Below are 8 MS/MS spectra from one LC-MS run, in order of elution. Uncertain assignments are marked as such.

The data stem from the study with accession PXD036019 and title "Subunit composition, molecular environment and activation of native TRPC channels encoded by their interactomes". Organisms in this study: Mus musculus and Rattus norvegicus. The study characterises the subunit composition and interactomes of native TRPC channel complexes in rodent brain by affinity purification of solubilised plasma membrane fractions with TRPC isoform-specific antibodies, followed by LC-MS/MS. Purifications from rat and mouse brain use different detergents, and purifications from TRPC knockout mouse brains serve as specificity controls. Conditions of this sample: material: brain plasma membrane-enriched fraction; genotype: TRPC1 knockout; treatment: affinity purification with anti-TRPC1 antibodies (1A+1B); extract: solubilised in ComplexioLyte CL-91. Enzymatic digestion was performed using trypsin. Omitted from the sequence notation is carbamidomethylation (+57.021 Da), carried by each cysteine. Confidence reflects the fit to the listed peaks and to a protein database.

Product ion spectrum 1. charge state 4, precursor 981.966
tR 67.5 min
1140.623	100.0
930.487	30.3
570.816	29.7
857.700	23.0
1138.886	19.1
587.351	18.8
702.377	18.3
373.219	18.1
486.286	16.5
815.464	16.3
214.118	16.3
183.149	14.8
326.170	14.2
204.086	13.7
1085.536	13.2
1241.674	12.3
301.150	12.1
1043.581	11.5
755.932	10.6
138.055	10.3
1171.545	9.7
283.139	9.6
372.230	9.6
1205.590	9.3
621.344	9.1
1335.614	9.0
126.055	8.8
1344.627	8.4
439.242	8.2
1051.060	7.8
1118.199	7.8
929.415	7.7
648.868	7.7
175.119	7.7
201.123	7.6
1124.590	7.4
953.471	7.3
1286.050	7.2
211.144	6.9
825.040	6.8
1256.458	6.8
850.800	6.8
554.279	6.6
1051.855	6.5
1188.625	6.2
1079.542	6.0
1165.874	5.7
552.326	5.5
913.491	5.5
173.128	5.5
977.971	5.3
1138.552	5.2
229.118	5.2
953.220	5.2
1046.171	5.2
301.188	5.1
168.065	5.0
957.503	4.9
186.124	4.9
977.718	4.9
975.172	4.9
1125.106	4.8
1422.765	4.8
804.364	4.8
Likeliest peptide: RVNS(ph)LCTDDDSPHKQFSTSSIDLTPLDIDTLPTR, 65%; or RVNSLCTDDDS(ph)PHKQFSTSSIDLTPLDIDTLPTR, 15%
Same sequence; the site is what is uncertain.
Neutral mass: 3923.835 Da
Ion assignments (best match): {"internal-SI-28": 173.128, "y1": 175.119, "internal-PL-28": 183.149, "internal-VN-28": 186.124, "internal-SI": 201.123, "internal-PL": 211.144, "internal-VN": 214.118, "internal-ID": 229.118, "internal-PLD": 326.170, "y3": 373.219, "b4-98": 439.242, "b5-98": 552.326, "internal-PLDID": 554.279, "y10^2": 570.816, "y5": 587.351, "y11^2": 621.344, "y6": 702.377, "b14-98^2": 804.364, "y7": 815.464, "b22^3": 857.700, "y8": 930.487, "y9": 1043.581, "y10": 1140.623, "y11": 1241.674, "b10": 1256.458, "b22^2": 1286.050}

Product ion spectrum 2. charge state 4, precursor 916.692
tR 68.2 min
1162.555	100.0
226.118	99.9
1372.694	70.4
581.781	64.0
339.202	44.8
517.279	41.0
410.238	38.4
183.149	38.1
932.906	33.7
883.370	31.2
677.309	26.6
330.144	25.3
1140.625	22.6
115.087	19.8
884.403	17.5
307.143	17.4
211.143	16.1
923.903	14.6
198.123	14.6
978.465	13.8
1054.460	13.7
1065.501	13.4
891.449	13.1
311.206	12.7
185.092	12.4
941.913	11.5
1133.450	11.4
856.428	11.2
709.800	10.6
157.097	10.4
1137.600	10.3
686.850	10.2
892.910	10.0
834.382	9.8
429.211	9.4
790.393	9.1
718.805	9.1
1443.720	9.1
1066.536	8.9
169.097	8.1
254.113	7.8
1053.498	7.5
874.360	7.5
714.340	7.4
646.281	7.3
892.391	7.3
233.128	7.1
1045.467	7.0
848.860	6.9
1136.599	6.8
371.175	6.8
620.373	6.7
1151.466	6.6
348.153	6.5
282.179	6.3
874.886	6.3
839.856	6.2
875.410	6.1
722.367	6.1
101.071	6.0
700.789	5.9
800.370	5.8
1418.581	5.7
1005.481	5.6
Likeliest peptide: SPSVS(ph)PDRGSTPTSPYSVPQIAPLPSSTLCPICK, 70%; or SPS(ph)VSPDRGSTPTSPYSVPQIAPLPSSTLCPICK, 15%
Same sequence; the site is what is uncertain.
Neutral mass: 3662.739 Da
Ion assignments (best match): {"Q immonium": 101.071, "a2": 157.097, "internal-AP": 169.097, "internal-PL-28": 183.149, "b2": 185.092, "internal-PQ-28": 198.123, "internal-PL": 211.143, "internal-PQ": 226.118, "b3-18": 254.113, "internal-IAP": 282.179, "y2": 307.143, "internal-SPY-18": 330.144, "internal-PQI": 339.202, "internal-SPY": 348.153, "internal-LCP": 371.175, "internal-PQIA": 410.238, "y4": 517.279, "y10^2": 581.781, "internal-PQIAPL": 620.373, "internal-PSSTLC": 646.281, "y5": 677.309, "y12^2": 686.850, "b14-18^2": 709.800, "b14^2": 718.805, "y13^2": 722.367, "y6": 790.393, "b16-18^2": 839.856, "b16^2": 848.860, "b17-18^2": 883.370, "b18-18^2": 932.906, "b18^2": 941.913, "y8": 978.465, "b20-98^2": 1005.481, "b20-18^2": 1045.467, "b11-98": 1053.498, "b20^2": 1054.460, "y9": 1065.501, "b11-18": 1133.450, "b11": 1151.466, "y10": 1162.555, "y12": 1372.694, "b14-18": 1418.581, "y13": 1443.720}

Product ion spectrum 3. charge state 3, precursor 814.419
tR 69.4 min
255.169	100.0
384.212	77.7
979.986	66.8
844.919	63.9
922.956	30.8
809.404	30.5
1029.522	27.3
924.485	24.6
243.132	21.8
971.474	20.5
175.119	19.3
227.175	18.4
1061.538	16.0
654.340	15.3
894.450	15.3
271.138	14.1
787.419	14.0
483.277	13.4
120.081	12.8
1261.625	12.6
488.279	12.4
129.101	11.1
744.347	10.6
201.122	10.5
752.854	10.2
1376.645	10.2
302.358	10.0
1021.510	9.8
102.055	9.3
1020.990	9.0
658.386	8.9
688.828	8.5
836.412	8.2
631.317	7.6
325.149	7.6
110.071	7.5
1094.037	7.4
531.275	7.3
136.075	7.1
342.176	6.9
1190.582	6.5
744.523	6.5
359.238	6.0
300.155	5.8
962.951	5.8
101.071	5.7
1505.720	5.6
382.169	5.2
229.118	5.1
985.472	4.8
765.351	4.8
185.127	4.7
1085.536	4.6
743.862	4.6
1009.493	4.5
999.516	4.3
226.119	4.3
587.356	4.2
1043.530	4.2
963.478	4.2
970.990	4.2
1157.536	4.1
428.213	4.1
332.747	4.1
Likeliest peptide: (fo)-LLEVNGVALQDAEHHEAVEALR, 90%
Neutral mass: 2440.235 Da
Order not shown by the fragments: L1-L2, A20-L21
Ion assignments: {"Q immonium": 101.071, "E immonium": 102.055, "H immonium": 110.071, "y1": 175.119, "internal-AL": 185.127, "internal-EV-28": 201.122, "a2": 227.175, "internal-EV": 229.118, "internal-LE": 243.132, "b2": 255.169, "internal-VNG": 271.138, "internal-EAV": 300.155, "internal-NGVA": 342.176, "y3": 359.238, "b3": 384.212, "internal-ALQD": 428.213, "b4": 483.277, "y4": 488.279, "y9^2": 531.275, "y5": 587.356, "y11^2": 631.317, "b6": 654.340, "y6": 658.386, "y12^2": 688.828, "y13-18^2": 743.862, "y13-17^2": 744.347, "y13^2": 752.854, "y7": 787.419, "y14^2": 809.404, "y15-17^2": 836.412, "y15^2": 844.919, "y16^2": 894.450, "y17^2": 922.956, "y8": 924.485, "y18-18^2": 970.990, "y18-17^2": 971.474, "y18^2": 979.986, "y19-17^2": 1020.990, "y19^2": 1029.522, "y9-18": 1043.530, "y9": 1061.538, "y20-17^2": 1085.536, "y20^2": 1094.037, "y10": 1190.582, "y11": 1261.625, "y12": 1376.645}

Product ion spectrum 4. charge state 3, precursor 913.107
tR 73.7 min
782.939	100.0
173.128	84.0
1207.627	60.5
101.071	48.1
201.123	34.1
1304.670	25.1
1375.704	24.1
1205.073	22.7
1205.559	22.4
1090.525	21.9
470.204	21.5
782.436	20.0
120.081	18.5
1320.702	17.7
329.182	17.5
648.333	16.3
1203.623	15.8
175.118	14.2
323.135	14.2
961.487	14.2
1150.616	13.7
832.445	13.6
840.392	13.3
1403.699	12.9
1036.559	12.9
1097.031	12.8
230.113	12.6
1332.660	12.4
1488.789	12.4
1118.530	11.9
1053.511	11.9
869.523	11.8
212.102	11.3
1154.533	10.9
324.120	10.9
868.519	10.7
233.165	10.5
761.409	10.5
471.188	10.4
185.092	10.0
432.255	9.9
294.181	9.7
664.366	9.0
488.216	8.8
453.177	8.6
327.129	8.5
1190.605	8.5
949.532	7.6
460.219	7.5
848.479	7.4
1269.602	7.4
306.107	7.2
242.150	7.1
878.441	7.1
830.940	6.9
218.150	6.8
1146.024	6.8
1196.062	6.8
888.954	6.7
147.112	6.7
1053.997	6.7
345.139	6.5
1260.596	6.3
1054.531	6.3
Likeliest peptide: SLQTDSS(fo)NTDTALATLEEALSEKER, 45%; or SLQTDSSNT(fo)DTALATLEEALSEKER, 35%; or SLQTDS(fo)SNTDTALATLEEALSEKER, 5%
Same sequence; the site is what is uncertain.
Neutral mass: 2736.299 Da
Ion assignments (best match): {"Q immonium": 101.071, "a2": 173.128, "y1": 175.118, "b2": 201.123, "internal-QTD-18": 327.129, "b3": 329.182, "internal-QTD": 345.139, "y3": 432.255, "y5": 648.333, "y6": 761.409, "y15^2": 830.940, "y7": 832.445, "y8": 961.487, "y19^2": 1053.511, "y19^2 M+1": 1053.997, "y9": 1090.525, "y20^2": 1097.031, "y21-17^2": 1146.024, "y21^2": 1154.533, "y22-18^2": 1196.062, "y10": 1203.623, "y22^2": 1205.073, "y22^2 M+1": 1205.559, "y23-17^2": 1260.596, "y11": 1304.670, "y12": 1375.704, "y13": 1488.789}

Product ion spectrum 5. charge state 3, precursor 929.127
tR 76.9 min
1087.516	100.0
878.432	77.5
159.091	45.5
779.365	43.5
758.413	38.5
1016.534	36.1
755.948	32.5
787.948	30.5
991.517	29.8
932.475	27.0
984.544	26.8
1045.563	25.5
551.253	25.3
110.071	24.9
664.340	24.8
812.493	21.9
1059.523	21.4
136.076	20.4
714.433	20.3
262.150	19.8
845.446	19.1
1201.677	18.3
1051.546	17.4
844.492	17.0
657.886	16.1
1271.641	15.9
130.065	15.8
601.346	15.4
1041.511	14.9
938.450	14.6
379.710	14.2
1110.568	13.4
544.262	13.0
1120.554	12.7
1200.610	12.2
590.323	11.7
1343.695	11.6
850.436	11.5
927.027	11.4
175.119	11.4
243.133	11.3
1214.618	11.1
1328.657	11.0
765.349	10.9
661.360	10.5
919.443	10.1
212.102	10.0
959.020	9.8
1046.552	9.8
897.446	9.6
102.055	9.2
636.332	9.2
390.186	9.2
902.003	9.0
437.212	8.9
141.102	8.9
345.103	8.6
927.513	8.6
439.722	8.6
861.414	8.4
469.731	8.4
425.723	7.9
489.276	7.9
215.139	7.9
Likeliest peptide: APSAGTDGPLALYGWGALPAENIS(fo)LCR, 35%
Neutral mass: 2784.359 Da
Ion assignments: {"E immonium": 102.055, "Y immonium": 136.076, "a2": 141.102, "W immonium": 159.091, "y1": 175.119, "y9^2": 544.262, "y11^2": 636.332, "y7": 919.443, "b11": 938.450, "y18^2": 1016.534, "b12": 1051.546, "y9": 1087.516, "y10": 1200.610, "b13": 1214.618, "b14": 1271.641, "y12": 1328.657}

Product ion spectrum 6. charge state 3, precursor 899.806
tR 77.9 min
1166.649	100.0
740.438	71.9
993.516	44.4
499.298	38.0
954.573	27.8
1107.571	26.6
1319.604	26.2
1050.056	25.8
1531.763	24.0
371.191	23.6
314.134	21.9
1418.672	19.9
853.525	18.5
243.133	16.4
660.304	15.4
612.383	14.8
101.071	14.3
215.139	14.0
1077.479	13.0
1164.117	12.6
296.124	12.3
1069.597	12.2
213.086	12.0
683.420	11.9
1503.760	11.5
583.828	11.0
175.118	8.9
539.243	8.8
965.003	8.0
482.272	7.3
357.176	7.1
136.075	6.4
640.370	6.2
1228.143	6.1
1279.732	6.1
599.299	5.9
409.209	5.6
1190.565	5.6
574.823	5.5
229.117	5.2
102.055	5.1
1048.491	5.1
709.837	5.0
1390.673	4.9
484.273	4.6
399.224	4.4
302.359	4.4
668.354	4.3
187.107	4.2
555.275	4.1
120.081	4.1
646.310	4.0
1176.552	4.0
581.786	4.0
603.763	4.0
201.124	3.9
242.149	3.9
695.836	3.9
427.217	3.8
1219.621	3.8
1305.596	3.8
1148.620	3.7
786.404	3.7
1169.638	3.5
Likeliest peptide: none found
Neutral mass: 2696.396 Da

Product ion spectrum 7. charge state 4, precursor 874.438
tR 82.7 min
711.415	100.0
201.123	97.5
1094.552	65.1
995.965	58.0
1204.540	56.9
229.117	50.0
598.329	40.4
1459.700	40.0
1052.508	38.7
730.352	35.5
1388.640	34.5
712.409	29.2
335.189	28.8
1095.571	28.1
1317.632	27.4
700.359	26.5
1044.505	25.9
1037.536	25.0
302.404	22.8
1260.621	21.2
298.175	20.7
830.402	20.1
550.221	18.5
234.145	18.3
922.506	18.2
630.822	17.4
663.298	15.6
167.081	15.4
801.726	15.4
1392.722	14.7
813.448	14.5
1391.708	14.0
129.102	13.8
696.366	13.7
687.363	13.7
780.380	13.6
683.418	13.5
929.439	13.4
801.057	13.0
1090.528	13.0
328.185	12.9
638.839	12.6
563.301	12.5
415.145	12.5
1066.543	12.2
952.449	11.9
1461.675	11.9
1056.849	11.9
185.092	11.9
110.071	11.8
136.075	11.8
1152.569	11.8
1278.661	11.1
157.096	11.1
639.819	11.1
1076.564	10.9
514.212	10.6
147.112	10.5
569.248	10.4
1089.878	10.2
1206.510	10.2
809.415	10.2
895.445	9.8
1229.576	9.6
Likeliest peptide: DLVNRLPGGN(deam)GPSILSDETVAAICCALHEVTSK, 99%
Neutral mass: 3493.723 Da
Order not shown by the fragments: D1-L2, N4-R5, P7-G9, D17-E18, T19-V20, C25-A26, E29-V30
Ion assignments: {"H immonium": 110.071, "y1-18": 129.102, "y1": 147.112, "internal-PS-28": 157.096, "internal-PS-18": 167.081, "internal-PS": 185.092, "a2": 201.123, "b2": 229.117, "y2": 234.145, "internal-PSI": 298.175, "b3": 328.185, "y3": 335.189, "y5": 563.301, "b5": 598.329, "b13-18^2": 630.822, "b13^2": 639.819, "a6": 683.418, "b14-18^2": 687.363, "b14^2": 696.366, "y6": 700.359, "b6": 711.415, "b6 M+1": 712.409, "y13^2": 730.352, "y22^3": 801.057, "y7": 813.448, "y15^2": 830.402, "b9": 922.506, "y17^2": 952.449, "y18^2": 995.965, "b10": 1037.536, "y9": 1044.505, "y19^2": 1052.508, "b11-18": 1076.564, "b11": 1094.552, "b11 M+1": 1095.571, "y21^2": 1152.569, "y10": 1204.540, "y23^2": 1229.576, "b13-18": 1260.621, "b13": 1278.661, "y11": 1317.632, "y12": 1388.640, "b14": 1391.708, "b14 M+1": 1392.722, "y13": 1459.700}

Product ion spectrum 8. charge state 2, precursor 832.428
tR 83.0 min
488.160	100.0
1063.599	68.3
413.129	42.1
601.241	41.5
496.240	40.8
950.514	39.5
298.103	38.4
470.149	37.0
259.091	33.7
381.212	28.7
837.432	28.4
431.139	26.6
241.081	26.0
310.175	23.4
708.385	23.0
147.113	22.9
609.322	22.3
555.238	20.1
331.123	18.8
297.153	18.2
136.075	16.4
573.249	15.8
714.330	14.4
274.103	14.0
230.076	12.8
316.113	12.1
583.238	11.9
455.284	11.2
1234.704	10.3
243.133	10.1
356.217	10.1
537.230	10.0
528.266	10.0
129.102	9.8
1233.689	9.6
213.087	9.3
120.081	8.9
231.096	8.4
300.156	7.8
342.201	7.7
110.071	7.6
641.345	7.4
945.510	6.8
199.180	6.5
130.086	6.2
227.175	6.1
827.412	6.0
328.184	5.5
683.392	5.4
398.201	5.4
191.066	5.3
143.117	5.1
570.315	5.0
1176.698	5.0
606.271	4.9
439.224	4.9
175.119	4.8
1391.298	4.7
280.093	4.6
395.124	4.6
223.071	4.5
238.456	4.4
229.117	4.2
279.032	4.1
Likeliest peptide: (fo)-ETGDGIILEVLDAYK, 80%; or ET(fo)GDGIILEVLDAYK, 10%
Same sequence; the site is what is uncertain.
Neutral mass: 1662.841 Da
Ion assignments (best match): {"y1-18": 129.102, "y1-17": 130.086, "Y immonium": 136.075, "y1": 147.113, "internal-II-28": 199.180, "internal-II": 227.175, "internal-EV": 229.117, "internal-GDG": 230.076, "a2": 231.096, "b2-18": 241.081, "internal-LE": 243.133, "b2": 259.091, "internal-TGD": 274.103, "b3-18": 298.103, "internal-LDA": 300.156, "y2": 310.175, "b3": 316.113, "internal-VLD": 328.184, "internal-TGDG": 331.123, "internal-LEV": 342.201, "internal-ILE": 356.217, "y3": 381.212, "b4-18": 413.129, "b4": 431.139, "internal-ILEV": 455.284, "b5-18": 470.149, "b5": 488.160, "y4": 496.240, "a6": 573.249, "b6-18": 583.238, "b6": 601.241, "y5": 609.322, "y6": 708.385, "b7": 714.330, "b8": 827.412, "y7": 837.432, "y8": 950.514, "y9": 1063.599}